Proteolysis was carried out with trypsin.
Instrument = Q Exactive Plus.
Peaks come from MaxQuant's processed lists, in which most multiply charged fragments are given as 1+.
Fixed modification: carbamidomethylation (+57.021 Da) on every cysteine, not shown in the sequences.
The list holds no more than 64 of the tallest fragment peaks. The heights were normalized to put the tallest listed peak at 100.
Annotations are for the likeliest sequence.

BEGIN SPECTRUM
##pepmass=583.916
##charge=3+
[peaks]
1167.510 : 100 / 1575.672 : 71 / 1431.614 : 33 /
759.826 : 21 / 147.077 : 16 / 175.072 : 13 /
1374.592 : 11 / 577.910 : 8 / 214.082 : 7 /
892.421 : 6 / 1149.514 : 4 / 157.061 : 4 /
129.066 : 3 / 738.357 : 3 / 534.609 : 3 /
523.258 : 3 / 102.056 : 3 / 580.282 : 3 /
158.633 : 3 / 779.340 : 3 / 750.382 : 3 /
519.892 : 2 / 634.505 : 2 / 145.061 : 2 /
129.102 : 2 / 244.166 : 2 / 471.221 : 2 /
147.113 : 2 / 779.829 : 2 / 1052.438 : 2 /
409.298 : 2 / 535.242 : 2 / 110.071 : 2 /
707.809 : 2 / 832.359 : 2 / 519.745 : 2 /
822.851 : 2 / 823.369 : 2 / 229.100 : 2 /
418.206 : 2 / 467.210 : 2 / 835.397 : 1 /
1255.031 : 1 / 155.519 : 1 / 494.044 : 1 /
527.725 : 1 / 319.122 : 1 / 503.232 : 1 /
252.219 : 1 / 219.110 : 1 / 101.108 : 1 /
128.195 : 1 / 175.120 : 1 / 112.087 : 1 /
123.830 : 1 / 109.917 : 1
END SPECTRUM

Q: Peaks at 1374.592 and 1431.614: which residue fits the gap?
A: The separation is 57.022, consistent with glycine (G) at residue mass 57.021.

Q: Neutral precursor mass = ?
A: Using (m/z − 1.00728) × 3, the mass is 1748.726 Da.

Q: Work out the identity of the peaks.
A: 175.120 is y1 +R; 523.258 is y5; 580.282 is y6 +G; 738.357 is y8 +GT; 835.397 is y9 +P; 418.206 is y9^2+; 892.421 is y10 +G; 1052.438 is y11 +C; 1374.592 is y15; 1431.614 is y16 +G; 759.826 is y17^2+ +S; 1575.672 is y18 +G; 175.072 is b2 +SS; 319.122 is b4 +GS; 707.809 is y16-NH3^2+; 779.340 is y18-H2O^2+; 779.829 is y18-NH3^2+; 822.851 is y19-H2O^2+; 157.061 is b2-H2O; 214.082 is b3-H2O; 147.077 is a2; 577.910 is parent-H2O^3+; 129.066 is GA internal; 145.061 is SG internal; 110.071 is immonium H; 112.087 is immonium R-NH3

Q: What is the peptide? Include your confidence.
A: SSGSGGGAHCGPGTGGFGSR, probability 99%

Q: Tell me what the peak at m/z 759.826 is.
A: The peak at m/z 759.826 is assigned to y17^2+, which represents the last 17 residues (SGGGAHCGPGTGGFGSR), charge 2+.

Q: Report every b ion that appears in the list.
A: b2 and b4.

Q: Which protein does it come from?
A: Keratin, type II cytoskeletal 79 (KRT79, Q5XKE5), residues 41 to 60.